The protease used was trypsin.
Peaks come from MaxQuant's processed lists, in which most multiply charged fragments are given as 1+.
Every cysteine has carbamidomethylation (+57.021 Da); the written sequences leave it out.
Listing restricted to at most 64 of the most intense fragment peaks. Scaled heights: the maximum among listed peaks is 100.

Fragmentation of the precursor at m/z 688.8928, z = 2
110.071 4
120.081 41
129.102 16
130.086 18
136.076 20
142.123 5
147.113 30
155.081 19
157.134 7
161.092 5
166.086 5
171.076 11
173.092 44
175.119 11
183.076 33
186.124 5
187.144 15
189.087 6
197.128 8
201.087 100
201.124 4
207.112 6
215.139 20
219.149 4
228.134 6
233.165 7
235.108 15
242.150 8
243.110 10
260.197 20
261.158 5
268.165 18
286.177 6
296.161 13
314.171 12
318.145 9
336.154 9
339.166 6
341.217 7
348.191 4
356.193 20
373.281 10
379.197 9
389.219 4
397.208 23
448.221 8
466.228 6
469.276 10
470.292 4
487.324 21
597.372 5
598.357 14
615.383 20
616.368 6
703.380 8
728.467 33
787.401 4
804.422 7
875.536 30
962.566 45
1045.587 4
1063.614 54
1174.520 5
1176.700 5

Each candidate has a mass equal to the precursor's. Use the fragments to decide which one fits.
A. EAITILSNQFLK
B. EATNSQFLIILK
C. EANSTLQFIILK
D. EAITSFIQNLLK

Choose D, EAITSFIQNLLK.

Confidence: 0.99
Peak labels: 120.081 imm. F, 129.102 y1-H2O, 130.086 y1-NH3, 147.113 y1, 161.092 TS-CO internal, 171.076 TS-H2O internal, 173.092 a2, 183.076 b2-H2O, 187.144 IT-CO internal, 189.087 TS internal, 197.128 IT-H2O internal, 201.087 b2, 207.112 SF-CO internal, 215.139 IT internal, 228.134 NL internal, 233.165 FI-CO internal, 235.108 SF internal, 242.150 IQ internal, 243.110 QN internal, 260.197 y2, 261.158 FI internal, 286.177 a3, 296.161 b3-H2O, 314.171 b3, 318.145 TSF-H2O internal, 336.154 TSF internal, 341.217 NLL internal, 348.191 SFI internal, 356.193 IQN internal, 373.281 y3, 389.219 FIQ internal, 397.208 b4-H2O, 469.276 IQNL internal, 470.292 y4-NH3, 487.324 y4, 598.357 y5-NH3, 615.383 y5, 728.467 y6, 875.536 y7, 962.566 y8, 1063.614 y9, 1176.700 y10